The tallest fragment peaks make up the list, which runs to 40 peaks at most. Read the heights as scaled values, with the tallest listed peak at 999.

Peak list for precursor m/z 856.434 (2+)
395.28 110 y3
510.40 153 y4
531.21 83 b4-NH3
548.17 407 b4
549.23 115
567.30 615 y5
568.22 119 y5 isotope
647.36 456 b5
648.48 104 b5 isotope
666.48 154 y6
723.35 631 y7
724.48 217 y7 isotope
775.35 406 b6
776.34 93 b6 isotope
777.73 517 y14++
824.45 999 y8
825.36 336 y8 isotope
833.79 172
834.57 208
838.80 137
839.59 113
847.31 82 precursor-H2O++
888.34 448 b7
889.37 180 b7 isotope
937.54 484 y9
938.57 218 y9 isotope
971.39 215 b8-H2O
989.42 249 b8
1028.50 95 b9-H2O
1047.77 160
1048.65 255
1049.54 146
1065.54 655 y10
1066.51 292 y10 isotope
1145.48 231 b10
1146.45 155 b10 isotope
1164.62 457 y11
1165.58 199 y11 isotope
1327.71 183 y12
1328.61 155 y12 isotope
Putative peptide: [Carbamidomethyl]-TPEYVQITGVGDFTK - 90%
Matched intensity: 88% | Bonds covered: 11 of 14 | Protein match: Carbohydrate-binding module family 13 protein (M408DRAFT_26567, A0A0C2WEV1) | Residues: 247-261

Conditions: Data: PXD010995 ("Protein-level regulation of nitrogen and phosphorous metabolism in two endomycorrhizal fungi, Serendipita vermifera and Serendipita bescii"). The analysed material came from Serendipita vermifera MAFF 305830. The sample: method: 2D LC-MS/MS, LTQ Orbitrap. Proteolysis: trypsin. Low-resolution MS/MS; allow 0.5 m/z on fragment masses.